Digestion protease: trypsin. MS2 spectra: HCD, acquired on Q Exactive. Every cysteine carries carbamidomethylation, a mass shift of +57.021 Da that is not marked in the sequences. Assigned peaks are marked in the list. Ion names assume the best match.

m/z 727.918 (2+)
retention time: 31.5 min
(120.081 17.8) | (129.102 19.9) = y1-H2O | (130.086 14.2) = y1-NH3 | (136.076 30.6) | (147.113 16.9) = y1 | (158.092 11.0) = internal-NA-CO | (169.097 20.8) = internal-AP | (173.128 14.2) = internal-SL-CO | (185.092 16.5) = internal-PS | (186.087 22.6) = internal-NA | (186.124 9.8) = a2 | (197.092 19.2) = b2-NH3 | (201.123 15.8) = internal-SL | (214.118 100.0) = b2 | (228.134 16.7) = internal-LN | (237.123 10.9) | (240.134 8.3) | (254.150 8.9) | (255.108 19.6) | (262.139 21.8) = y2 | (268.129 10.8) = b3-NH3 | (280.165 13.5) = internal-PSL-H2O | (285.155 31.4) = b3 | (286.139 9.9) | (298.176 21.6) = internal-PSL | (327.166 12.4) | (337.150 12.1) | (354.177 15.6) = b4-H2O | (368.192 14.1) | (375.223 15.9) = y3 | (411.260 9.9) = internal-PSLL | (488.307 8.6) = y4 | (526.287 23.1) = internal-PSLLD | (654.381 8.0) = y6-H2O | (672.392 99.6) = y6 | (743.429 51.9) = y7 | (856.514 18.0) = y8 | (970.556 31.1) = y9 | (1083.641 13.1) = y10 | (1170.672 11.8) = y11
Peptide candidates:
* VNASLNLAPSLLDK, secure
Modifications: none
Elemental formula: C64H111N17O21
Bond coverage: 11 of 13